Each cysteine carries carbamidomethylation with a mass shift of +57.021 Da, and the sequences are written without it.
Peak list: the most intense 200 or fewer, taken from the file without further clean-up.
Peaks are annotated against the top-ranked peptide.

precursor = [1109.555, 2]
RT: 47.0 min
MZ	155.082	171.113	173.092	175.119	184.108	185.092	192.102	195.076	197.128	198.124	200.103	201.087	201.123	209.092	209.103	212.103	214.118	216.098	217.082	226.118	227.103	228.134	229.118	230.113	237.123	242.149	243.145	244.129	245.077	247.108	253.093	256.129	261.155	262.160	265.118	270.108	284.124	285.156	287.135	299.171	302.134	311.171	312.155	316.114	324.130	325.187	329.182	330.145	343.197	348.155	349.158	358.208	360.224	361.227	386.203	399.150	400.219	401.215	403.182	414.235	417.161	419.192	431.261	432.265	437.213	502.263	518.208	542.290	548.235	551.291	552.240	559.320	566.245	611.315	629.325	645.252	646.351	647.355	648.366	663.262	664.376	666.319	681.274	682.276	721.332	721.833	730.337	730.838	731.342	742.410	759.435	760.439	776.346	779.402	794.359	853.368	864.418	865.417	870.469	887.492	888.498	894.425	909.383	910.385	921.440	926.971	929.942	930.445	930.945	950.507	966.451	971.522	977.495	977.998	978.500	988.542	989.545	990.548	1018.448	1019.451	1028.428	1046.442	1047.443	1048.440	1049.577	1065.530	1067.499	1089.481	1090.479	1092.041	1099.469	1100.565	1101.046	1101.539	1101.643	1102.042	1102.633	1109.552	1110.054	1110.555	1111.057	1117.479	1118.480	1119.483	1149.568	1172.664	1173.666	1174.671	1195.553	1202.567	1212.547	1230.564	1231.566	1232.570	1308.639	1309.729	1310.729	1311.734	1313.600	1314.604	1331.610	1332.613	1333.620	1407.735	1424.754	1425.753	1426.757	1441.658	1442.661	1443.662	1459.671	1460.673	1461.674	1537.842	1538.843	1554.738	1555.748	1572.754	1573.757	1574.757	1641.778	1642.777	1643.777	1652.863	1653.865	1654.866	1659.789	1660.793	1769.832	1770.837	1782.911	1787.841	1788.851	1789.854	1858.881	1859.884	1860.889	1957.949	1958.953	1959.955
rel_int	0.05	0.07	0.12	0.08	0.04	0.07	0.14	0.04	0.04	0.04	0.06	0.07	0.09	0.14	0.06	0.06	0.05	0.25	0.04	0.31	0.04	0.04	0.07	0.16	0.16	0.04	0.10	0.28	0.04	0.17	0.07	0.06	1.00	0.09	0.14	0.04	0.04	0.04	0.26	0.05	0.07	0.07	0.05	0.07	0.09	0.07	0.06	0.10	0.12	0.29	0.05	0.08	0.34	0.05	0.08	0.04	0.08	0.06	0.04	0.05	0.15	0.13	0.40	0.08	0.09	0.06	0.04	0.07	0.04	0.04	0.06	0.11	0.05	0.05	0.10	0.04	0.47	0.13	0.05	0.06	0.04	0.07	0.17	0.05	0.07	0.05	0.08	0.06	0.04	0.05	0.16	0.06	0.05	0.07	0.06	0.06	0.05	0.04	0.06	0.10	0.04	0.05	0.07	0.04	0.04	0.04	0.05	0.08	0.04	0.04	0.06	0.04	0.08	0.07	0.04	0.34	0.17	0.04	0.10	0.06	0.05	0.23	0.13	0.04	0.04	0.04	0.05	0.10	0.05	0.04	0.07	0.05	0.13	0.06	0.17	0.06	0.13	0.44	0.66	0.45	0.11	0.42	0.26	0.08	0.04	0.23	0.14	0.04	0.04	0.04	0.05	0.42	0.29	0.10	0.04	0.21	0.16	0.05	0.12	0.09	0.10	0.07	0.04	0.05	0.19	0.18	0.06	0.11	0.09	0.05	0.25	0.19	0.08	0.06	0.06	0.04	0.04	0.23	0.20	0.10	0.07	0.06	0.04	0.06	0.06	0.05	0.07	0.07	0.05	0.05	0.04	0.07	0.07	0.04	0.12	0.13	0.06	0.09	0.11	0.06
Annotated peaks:
261.155: y(2) +NK
360.224: y(3) +V
431.261: y(4) +A
559.320: y(5) +Q
646.351: y(6) +S
759.435: y(7) +I
887.492: y(8) +Q
988.542: y(9) +T
1172.664: y(11) +AI
1309.729: y(12) +H
1424.754: y(13) +D
1537.842: y(14) +I
1652.863: y(15) +D
926.971: y(17) 2+ +AE
977.495: y(18) 2+ +T
265.118: b(2) +YT
566.245: b(5) +TAE
681.274: b(6) +D
794.359: b(7) +I
909.383: b(8) +D
1046.442: b(9) +H
1117.479: b(10) +A
1230.564: b(11) +I
1331.610: b(12) +T
1459.671: b(13) +Q
730.337: b(13) 2+
1572.754: b(14) +I
1659.789: b(15) +S
1787.841: b(16) +Q
894.425: b(16) 2+
1858.881: b(17) +A
929.942: b(17) 2+
1957.949: b(18) +V
243.145: y(2)-H2O
244.129: y(2)-NH3
343.197: y(3)-NH3
414.235: y(4)-NH3
542.290: y(5)-NH3
629.325: y(6)-NH3
742.410: y(7)-NH3
870.469: y(8)-NH3
971.522: y(9)-NH3
1407.735: y(13)-NH3
247.108: b(2)-H2O
348.155: b(3)-H2O
419.192: b(4)-H2O
548.235: b(5)-H2O
663.262: b(6)-H2O
776.346: b(7)-H2O
1028.428: b(9)-H2O
1099.469: b(10)-H2O
1212.547: b(11)-H2O
1313.600: b(12)-H2O
1441.658: b(13)-H2O
721.332: b(13)-H2O 2+
1554.738: b(14)-H2O
1641.778: b(15)-H2O
1769.832: b(16)-H2O
237.123: a(2)
1018.448: a(9)
1089.481: a(10)
1202.567: a(11)
1101.046: precursor-NH3 2+
1109.552: precursor 2+
155.082: TA-H2O internal
171.113: AV internal
173.092: TA internal
200.103: QA internal
201.087: AE internal
201.123: IS internal
209.103: HA internal
212.103: TQ-H2O internal
214.118: VN internal
216.098: SQ internal
217.082: ED-CO internal
229.118: DI internal
230.113: TQ internal
242.149: QI internal
245.077: ED internal
253.093: DH internal
284.124: TAE-H2O internal
285.156: AVN internal
287.135: SQA internal
299.171: QAV internal
302.134: TAE internal
311.171: QIS-H2O internal
316.114: AED internal
324.130: DHA internal
329.182: QIS internal
386.203: SQAV internal
400.219: ISQA internal
403.182: TTAE internal
417.161: TAED internal
437.213: IDHA internal
262.160: y(2) isotope
349.158: b(3)-H2O isotope
361.227: y(3) isotope
432.265: y(4) isotope
647.355: y(6) isotope
682.276: b(6) isotope
721.833: b(13)-H2O 2+ isotope
730.838: b(13) 2+ isotope
731.342: b(13) 2+ 2nd isotope
760.439: y(7) isotope
888.498: y(8) isotope
910.385: b(8) isotope
930.445: b(17) 2+ isotope
930.945: b(17) 2+ 2nd isotope
977.998: y(18) 2+ isotope
978.500: y(18) 2+ 2nd isotope
989.545: y(9) isotope
990.548: y(9) 2nd isotope
1019.451: a(9) isotope
1047.443: b(9) isotope
1048.440: b(9) 2nd isotope
1090.479: a(10) isotope
1101.539: precursor-NH3 2+ isotope
1102.042: precursor-NH3 2+ 2nd isotope
1110.054: precursor 2+ isotope
1110.555: precursor 2+ 2nd isotope
1111.057: precursor 2+ 3rd isotope
1118.480: b(10) isotope
1119.483: b(10) 2nd isotope
1173.666: y(11) isotope
1174.671: y(11) 2nd isotope
1231.566: b(11) isotope
1232.570: b(11) 2nd isotope
1310.729: y(12) isotope
1311.734: y(12) 2nd isotope
1314.604: b(12)-H2O isotope
1332.613: b(12) isotope
1333.620: b(12) 2nd isotope
1425.753: y(13) isotope
1426.757: y(13) 2nd isotope
1442.661: b(13)-H2O isotope
1443.662: b(13)-H2O 2nd isotope
1460.673: b(13) isotope
1461.674: b(13) 2nd isotope
1538.843: y(14) isotope
1555.748: b(14)-H2O isotope
1573.757: b(14) isotope
1574.757: b(14) 2nd isotope
1642.777: b(15)-H2O isotope
1643.777: b(15)-H2O 2nd isotope
1653.865: y(15) isotope
1654.866: y(15) 2nd isotope
1660.793: b(15) isotope
1770.837: b(16)-H2O isotope
1788.851: b(16) isotope
1789.854: b(16) 2nd isotope
1859.884: b(17) isotope
1860.889: b(17) 2nd isotope
1958.953: b(18) isotope
1959.955: b(18) 2nd isotope
First choice: YTTAEDIDHAITQISQAVNK, 0.99
Formula: C95H152N26O35; Calculated monoisotopic mass: 2217.0913 Da; Source protein: Cysteine desulfurase IscS (iscS, B6EGX5); Location: 362-381; Residues whose order the peaks leave open: Y1-T2, A4-E5, N19-K20

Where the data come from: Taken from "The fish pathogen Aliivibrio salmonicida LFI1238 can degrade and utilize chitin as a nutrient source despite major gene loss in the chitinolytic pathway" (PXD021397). The sample comes from Aliivibrio salmonicida LFI1238. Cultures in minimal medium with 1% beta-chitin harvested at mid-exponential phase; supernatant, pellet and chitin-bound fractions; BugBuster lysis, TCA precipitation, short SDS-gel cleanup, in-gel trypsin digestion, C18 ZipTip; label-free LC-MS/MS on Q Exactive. Proteolysis: trypsin. Fragmentation: HCD; instrument: Q Exactive.